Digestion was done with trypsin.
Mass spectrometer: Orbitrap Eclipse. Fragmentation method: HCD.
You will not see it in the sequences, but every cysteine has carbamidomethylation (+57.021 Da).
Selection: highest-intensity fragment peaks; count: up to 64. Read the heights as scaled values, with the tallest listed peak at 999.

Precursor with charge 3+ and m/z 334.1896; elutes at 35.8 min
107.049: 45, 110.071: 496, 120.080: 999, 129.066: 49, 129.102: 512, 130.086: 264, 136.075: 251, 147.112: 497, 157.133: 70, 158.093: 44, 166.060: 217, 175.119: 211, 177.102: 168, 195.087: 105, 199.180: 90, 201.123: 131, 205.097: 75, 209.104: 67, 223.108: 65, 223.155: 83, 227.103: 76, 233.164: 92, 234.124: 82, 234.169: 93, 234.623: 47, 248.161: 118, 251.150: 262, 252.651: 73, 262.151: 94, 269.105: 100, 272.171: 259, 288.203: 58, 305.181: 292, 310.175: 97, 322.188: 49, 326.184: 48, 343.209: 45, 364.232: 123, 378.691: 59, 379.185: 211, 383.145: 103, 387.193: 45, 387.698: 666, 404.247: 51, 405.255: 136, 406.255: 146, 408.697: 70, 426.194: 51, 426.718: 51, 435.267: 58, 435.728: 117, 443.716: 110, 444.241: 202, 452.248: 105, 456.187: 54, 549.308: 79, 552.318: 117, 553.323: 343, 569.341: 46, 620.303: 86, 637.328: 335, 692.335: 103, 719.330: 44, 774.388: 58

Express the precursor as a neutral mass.
999.547 Da, found by subtracting 1.00728 from the m/z and multiplying the difference by 3.

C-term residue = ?
That is lysine (K).

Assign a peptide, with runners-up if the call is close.
LIHANFGTK, very high

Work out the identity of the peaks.
imm H 110.071
imm F 120.080
y1-H2O+ 129.102
y1-NH3+ 130.086
y1+ 147.112
int. FG-CO 177.102
a2+ 199.180
int. FG 205.097
int. HA 209.104
int. IH-CO 223.155
y2+ 248.161
int. IH 251.150
y3+ 305.181
int. IHA 322.188
b3+ 364.232
y7-H2O++ 378.691
y7-NH3++ 379.185
y7++ 387.698
b4+ 435.267
y8-NH3++ 435.728
y8++ 444.241
y4+ 452.248
b5+ 549.308
y6-NH3+ 620.303
y6+ 637.328
y7+ 774.388

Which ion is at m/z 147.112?
What appears at m/z 147.112 is y1+, namely the last residue (K), charge 1+.

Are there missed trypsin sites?
No missed sites.